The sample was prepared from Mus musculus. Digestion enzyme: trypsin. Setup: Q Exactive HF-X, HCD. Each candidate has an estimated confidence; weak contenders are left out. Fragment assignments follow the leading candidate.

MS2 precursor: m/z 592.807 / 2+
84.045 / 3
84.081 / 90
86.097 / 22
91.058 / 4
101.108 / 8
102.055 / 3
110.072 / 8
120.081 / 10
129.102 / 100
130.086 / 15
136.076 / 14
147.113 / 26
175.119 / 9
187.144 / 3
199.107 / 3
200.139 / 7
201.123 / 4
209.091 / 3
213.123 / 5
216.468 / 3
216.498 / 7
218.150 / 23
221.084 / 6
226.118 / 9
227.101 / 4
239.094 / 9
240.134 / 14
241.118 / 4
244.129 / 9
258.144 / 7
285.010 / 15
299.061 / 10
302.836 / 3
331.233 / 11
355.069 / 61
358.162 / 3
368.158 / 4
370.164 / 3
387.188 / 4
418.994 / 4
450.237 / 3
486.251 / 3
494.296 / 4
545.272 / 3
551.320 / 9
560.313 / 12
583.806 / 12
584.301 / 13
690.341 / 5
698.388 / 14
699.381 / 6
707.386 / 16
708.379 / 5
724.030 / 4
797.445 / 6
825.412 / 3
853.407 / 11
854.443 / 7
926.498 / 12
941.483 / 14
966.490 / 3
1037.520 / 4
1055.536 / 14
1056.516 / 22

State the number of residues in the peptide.
Residues: 10.

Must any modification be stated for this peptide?
None to report.

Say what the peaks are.
175.119  y1
560.313  y5
707.386  y6
854.443  y7
941.483  y8
1056.516  y9
244.129  b2
226.118  b2-H2O
227.101  b2-NH3
101.108  a1
583.806  parent-H2O^2
584.301  parent-NH3^2
84.081  imm K-NH3
86.097  imm L/I
120.081  imm F

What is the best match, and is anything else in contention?
KDSFFSNIAR (99%)

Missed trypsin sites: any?
1 missed: after K1.

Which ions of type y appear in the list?
y1, y5, y6, y7, y8 and y9.